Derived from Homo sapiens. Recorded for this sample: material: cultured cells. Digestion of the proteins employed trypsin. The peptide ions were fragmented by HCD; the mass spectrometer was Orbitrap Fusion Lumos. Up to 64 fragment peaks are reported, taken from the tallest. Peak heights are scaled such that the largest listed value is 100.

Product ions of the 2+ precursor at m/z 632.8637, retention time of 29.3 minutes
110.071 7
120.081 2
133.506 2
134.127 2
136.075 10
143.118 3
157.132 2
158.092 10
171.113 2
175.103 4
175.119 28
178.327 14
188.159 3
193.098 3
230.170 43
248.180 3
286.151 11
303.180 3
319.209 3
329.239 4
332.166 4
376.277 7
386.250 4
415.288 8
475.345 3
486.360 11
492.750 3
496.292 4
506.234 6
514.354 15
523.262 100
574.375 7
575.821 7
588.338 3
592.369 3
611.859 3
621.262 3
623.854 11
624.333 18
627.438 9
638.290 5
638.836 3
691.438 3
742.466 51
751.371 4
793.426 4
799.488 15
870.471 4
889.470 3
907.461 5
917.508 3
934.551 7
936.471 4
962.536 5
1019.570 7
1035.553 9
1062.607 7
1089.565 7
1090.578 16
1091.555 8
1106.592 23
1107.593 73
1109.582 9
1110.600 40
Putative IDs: {"K[TMT6plex]GVLDGYGAR": "70%", "[TMT6plex]-KGVLDGYGAR": "25%"}
Localization is not certain.
Species: Homo sapiens | Measured neutral mass: 1263.713 Da
What each peak is for the leading candidate:
175.119,y1
303.180,y3
523.262,y5
638.290,y6
751.371,y7
907.461,y9
415.288,b2
514.354,b3
627.438,b4
742.466,b5
799.488,b6
1019.570,b8
158.092,y1-NH3
286.151,y3-NH3
506.234,y5-NH3
621.262,y6-NH3
486.360,a3
623.854,p-H2O²⁺
136.075,imm Y
230.170,cleaved tag